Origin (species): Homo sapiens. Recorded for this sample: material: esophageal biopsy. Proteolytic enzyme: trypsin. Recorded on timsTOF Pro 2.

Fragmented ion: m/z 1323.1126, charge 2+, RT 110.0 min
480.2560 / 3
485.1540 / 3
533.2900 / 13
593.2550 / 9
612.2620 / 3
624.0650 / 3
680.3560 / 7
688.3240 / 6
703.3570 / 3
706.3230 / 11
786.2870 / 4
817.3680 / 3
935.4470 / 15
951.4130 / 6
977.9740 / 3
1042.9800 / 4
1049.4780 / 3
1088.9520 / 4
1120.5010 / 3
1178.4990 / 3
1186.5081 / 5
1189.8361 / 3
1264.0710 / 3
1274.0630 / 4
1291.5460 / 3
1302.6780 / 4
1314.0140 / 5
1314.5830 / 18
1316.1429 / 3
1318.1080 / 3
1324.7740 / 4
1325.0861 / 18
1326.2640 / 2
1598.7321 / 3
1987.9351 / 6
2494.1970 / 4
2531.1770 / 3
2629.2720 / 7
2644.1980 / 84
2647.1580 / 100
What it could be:
  NYSEVIEVDESDVEEDIFPTTSK, probable
Chemical formula: C114H173N25O47
Calculated monoisotopic mass: 2644.1916 Da
Precursor error: +7.2 ppm
Matched intensity: 17%
Bond coverage: 6 of 22
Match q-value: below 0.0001
Taxon: Homo sapiens
What each peak is: 533.2900 y5, 593.2550 b5, 680.3560 y6, 688.3240 b6-H2O, 817.3680 b7-H2O, 1049.4780 b9, 1178.4990 b10, 1314.5830 precursor-NH3 2+, 2531.1770 y22